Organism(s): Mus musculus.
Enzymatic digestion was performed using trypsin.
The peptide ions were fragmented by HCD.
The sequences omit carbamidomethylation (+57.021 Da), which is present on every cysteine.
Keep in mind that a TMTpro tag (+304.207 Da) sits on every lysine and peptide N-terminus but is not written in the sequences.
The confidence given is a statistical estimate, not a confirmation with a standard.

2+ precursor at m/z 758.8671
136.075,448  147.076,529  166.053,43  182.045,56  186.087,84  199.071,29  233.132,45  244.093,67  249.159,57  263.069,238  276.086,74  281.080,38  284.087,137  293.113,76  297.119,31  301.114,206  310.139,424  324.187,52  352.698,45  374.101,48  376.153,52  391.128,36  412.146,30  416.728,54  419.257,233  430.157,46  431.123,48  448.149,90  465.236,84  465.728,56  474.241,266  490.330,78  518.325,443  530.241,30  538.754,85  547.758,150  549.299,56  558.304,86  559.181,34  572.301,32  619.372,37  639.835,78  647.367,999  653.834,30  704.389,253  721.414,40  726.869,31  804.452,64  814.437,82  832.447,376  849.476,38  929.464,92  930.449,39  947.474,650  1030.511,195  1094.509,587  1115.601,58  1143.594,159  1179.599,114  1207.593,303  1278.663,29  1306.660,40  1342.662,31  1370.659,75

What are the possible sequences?
* NVEGQDM(+15.99)LYQ [0.99]

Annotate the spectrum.
136.075 is imm. Y, 147.076 is y1, 186.087 is internal GQ, 244.093 is internal QD, 263.069 is internal DM(+15.99), 293.113 is y2-NH3, 301.114 is internal GQD, 310.139 is y2, 376.153 is internal DM(+15.99)L, 391.128 is internal QDM(+15.99), 419.257 is b1, 430.157 is internal EGQD, 448.149 is internal GQDM(+15.99), 490.330 is a2, 518.325 is b2, 619.372 is a3, 647.367 is b3, 704.389 is b4, 726.869 is precursor-CH4SO++, 804.452 is a5, 814.437 is b5-H2O, 832.447 is b5, 929.464 is b6-H2O, 930.449 is b6-NH3, 947.474 is b6, 1030.511 is b7-CH4SO, 1094.509 is b7, 1143.594 is b8-CH4SO, 1179.599 is a8, 1207.593 is b8, 1306.660 is b9-CH4SO, 1342.662 is a9, 1370.659 is b9

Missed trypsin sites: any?
Missed cleavages: none.

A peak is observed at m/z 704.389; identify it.
Identity of m/z 704.389: b4 - the first 4 residues (NVEG), charge 1+.

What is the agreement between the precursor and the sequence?
The deviation from the calculated m/z of 758.8673 is -0.2 ppm.